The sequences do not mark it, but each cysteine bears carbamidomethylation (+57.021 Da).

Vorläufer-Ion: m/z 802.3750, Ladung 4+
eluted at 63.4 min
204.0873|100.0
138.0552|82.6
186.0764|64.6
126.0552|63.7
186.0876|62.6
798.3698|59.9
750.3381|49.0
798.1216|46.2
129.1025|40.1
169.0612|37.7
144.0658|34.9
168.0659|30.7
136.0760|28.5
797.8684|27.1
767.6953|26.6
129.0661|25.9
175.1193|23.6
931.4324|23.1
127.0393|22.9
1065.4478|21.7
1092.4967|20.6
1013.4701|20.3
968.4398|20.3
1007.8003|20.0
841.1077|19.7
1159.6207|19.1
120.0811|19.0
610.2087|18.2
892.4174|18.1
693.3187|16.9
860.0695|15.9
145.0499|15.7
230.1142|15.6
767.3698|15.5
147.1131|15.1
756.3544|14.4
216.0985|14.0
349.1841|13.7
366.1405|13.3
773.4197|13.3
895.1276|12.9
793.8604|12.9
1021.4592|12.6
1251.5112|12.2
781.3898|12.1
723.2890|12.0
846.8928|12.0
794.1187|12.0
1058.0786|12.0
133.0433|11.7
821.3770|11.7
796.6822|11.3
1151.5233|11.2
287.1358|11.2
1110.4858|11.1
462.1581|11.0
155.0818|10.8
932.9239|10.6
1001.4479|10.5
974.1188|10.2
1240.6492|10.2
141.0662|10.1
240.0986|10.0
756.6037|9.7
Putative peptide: GQTQSQYLAIDHGN[Deamidated]GKDDGKAEAQSAADSSR
Posterior probability: 85%
Other possibilities: -
PTMs: deamidation on N14 | Intensity explained: 33% | Source protein: Uncharacterized protein (A0A8R2GBH3) | Residues: 149-179 | Taxon: Bombyx mori
Peak identities: 186.09 b2, 798.37 precursor-17^4+ 13C, 798.12 precursor-17^4+, 169.06 b2-17, 136.08 Imm-Y, 797.87 precursor-18^4+, 175.12 y1, 931.43 y27^3+, 1092.50 y11, 1007.80 y29^3+, 892.42 y9, 693.32 y7, 230.11 int SAA, 349.18 y3, 1021.46 y10, 846.89 y17^2+, 821.38 y8, 287.14 b3, 932.92 y19^2+, 1001.45 y20^2+, 974.12 y28^3+

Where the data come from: In terms of species, the sample is from Bombyx mori. Sample conditions: extract: HILIC glycopeptide enrichment, trypsin in-solution digest. Digestion protease: trypsin. Data were collected with HCD fragmentation on Q Exactive HF.